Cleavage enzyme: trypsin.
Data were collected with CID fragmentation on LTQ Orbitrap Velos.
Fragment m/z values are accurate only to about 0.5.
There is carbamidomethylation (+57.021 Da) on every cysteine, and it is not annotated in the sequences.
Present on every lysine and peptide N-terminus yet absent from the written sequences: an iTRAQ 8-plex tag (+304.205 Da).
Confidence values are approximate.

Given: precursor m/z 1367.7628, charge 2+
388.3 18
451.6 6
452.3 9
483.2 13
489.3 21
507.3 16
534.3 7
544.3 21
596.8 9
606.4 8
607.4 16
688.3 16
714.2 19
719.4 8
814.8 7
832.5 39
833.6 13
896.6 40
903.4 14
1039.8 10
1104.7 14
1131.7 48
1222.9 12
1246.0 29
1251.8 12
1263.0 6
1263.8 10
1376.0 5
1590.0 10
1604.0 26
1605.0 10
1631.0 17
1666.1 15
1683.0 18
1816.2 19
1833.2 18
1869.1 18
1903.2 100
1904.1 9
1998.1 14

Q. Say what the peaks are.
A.
1903.2 y14
1131.7 b8
832.5 b5
1246.0 b9
1604.0 y11
489.3 b2-H2O
507.3 b2
688.3 y9^2+
1666.1 b13
1998.1 y15-H2O
903.4 b6
833.6 b5 iso1
1605.0 y11 iso1
1904.1 y14 iso1
606.4 b3
719.4 b4
814.8 b5-H2O
451.6 y1

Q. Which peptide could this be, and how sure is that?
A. TTVLLADINDFGTVNEIYK (confident, 99%)